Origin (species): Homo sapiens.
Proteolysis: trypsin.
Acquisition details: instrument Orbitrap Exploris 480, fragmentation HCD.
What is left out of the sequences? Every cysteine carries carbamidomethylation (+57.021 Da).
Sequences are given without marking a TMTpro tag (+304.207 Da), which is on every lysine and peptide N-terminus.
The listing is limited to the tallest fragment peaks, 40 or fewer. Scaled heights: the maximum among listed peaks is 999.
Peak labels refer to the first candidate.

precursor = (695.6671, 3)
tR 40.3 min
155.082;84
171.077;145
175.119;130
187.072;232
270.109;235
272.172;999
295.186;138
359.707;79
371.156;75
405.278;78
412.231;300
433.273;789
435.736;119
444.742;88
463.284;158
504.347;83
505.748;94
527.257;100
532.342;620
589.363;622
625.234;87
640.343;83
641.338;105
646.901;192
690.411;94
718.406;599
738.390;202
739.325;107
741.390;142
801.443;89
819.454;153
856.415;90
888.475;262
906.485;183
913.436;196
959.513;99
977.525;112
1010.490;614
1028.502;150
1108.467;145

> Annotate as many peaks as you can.
175.119 y1 | 272.172 y2 | 625.234 y5 | 1108.467 y10 | 433.273 b1 | 532.342 b2 | 589.363 b3 | 718.406 b4 | 819.454 b5 | 906.485 b6 | 977.525 b7 | 412.231 y4-H3PO4 | 527.257 y5-H3PO4 | 640.343 y6-H3PO4 | 741.390 y7-H3PO4 | 856.415 y8-H3PO4 | 913.436 y9-H3PO4 | 1010.490 y10-H3PO4 | 505.748 y10-H3PO4²⁺ | 801.443 b5-H2O | 888.475 b6-H2O | 959.513 b7-H2O | 405.278 a1 | 504.347 a2 | 690.411 a4 | 155.082 int. PG | 187.072 int. GE | 270.109 int. PGD | 371.156 int. PGDT

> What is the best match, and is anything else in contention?
QVGETSAPGDTLDGT(ph)PR
Conf.: secure, 99%

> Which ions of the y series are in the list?
y1, y2, y5 and y10.

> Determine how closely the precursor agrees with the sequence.
The theoretical value, m/z 695.6655, yields a relative error of +2.2 ppm.

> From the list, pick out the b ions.
b1, b2, b3, b4, b5, b6 and b7.

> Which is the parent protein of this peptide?
Rho guanine nucleotide exchange factor 12 (ARHGEF12, Q9NZN5), residues 689 to 705.